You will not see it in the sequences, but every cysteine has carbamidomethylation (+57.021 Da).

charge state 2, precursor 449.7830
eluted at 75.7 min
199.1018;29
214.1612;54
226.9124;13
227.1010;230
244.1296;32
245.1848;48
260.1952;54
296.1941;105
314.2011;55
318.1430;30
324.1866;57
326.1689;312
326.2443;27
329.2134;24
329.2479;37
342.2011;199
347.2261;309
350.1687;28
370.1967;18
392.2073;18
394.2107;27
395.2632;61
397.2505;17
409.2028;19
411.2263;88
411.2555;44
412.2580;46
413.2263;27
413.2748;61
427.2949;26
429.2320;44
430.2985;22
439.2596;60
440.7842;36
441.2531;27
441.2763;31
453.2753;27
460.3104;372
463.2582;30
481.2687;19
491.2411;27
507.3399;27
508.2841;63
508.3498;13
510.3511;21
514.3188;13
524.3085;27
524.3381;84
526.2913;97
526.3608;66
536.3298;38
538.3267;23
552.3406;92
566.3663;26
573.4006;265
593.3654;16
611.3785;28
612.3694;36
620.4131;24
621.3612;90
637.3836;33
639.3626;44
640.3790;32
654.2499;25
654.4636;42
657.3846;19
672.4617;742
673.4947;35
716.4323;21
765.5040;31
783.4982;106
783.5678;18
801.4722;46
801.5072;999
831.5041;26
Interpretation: PEVLLSLK
Reliability: 0.99
PTMs: none | Elemental formula: C42H75N9O12 | Calculated monoisotopic mass: 897.5535 Da | Share of listed intensity explained: 69% | Bond coverage: 6 of 7 | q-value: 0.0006 | Organism: Flavobacterium johnsoniae | Measured neutral mass: 897.551 Da | Cleavage: one end was not made by the enzyme | Residues whose order the peaks leave open: L7-K8
Explained peaks: y2 260.1952, y3 347.2261, y4 460.3104, y5 573.4006, y6 672.4617, y7 801.5072, b2 227.1010, b3 326.1689, b4 439.2596, b5 552.3406, b6 639.3626, y3-H2O 329.2134, y7-H2O 783.4982, b6-H2O 621.3612, a4 411.2555, a5 524.3381, p-H2O++ 440.7842, VLL internal 326.2443, EVL internal 342.2011, VLLS internal 413.2748

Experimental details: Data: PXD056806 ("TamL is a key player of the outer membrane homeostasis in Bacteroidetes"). The sample was taken from Flavobacterium johnsoniae. Experimental condition: medium: CYE medium. Proteolysis was carried out with trypsin. MS used: timsTOF Pro.